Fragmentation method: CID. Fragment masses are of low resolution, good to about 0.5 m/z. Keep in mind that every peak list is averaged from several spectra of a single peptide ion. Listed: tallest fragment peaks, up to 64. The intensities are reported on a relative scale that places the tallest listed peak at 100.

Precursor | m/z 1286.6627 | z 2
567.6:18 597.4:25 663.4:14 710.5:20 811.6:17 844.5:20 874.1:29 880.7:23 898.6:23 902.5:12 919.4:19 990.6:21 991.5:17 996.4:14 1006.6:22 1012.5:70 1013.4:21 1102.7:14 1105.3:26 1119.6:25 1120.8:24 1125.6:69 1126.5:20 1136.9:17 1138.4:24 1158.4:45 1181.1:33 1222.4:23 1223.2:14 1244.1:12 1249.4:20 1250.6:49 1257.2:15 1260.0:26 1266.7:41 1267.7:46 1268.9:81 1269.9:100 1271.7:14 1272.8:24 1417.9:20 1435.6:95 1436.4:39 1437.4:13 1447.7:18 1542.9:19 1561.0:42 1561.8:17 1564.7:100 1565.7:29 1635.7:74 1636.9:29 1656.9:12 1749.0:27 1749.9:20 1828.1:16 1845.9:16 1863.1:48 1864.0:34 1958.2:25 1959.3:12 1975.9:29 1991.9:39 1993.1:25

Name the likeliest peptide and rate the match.
1) EKPIIENLAEFYINSTIYGETK (high)

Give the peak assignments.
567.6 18 ?
597.4 25 y5
663.4 14 ?
710.5 20 b6 or y6
811.6 17 y7
844.5 20 ?
874.1 29 ?
880.7 23 ?
898.6 23 y8
902.5 12 ?
919.4 19 b8-H2O
990.6 21 b9-H2O
991.5 17 ?
996.4 14 y17 2+
1006.6 22 ?
1012.5 70 y9
1013.4 21 y9 isotope
1102.7 14 ?
1105.3 26 ?
1119.6 25 b10-H2O
1120.8 24 ?
1125.6 69 y10
1126.5 20 y10 isotope
1136.9 17 ?
1138.4 24 ?
1158.4 45 y20 2+
1181.1 33 ?
1222.4 23 y21 2+
1223.2 14 ?
1244.1 12 ?
1249.4 20 ?
1250.6 49 ?
1257.2 15 ?
1260.0 26 ?
1266.7 41 b11-H2O
1267.7 46 b11-NH3
1268.9 81 ?
1269.9 100 ?
1271.7 14 y11-NH3
1272.8 24 ?
1417.9 20 ?
1435.6 95 y12
1436.4 39 y12 isotope
1437.4 13 ?
1447.7 18 b12
1542.9 19 b13-H2O
1561.0 42 b13
1561.8 17 b13 isotope
1564.7 100 y13
1565.7 29 y13 isotope
1635.7 74 y14
1636.9 29 ?
1656.9 12 b14-H2O
1749.0 27 y15
1749.9 20 y15 isotope
1828.1 16 ?
1845.9 16 b16-NH3 or y16-NH3
1863.1 48 y16 or b16
1864.0 34 ?
1958.2 25 ?
1959.3 12 ?
1975.9 29 b17
1991.9 39 y17
1993.1 25 y17 isotope

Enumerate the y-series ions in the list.
y5, y7, y8, y9, y10, y12, y13, y14, y15, y17, y20 and y21.

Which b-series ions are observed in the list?
b12, b13 and b17.

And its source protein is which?
Broad substrate specificity ATP-binding cassette transporter ABCG2 (Abcg2, Q80W57), residues 325 to 346.